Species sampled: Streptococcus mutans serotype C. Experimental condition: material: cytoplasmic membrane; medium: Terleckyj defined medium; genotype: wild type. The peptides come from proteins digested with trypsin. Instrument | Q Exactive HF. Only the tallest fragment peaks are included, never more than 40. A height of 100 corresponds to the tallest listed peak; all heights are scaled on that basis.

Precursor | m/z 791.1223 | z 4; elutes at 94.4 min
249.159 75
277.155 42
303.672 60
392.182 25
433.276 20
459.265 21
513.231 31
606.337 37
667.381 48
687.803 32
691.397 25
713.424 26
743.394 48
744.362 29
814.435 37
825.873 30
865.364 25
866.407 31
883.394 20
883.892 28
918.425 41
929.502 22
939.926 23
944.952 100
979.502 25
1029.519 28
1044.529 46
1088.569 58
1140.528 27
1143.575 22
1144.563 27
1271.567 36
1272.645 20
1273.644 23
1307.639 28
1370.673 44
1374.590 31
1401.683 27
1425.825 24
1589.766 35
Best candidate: EDKEAVENAPSILDYLDDDSQAHFQGVR, 90%
Modifications: none
Monoisotopic mass: 3160.4585 Da
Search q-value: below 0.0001
From protein: Histidine--tRNA ligase (hisS, Q8CWW2)
Position in protein: 214-241
Order taken from the database: E1-I12, Y15-L16, S20-Q21, Q25-R28
Peak identities:
303.67 y5(2+)
392.18 b7-H2O(2+)
459.27 y4
606.34 y5
687.80 y12(2+)
743.39 y6
814.44 y7
825.87 y14(2+)
883.39 y15(2+)
883.89 y15(2+) iso1
939.93 y16(2+)
1029.52 y9
1144.56 y10
1374.59 y12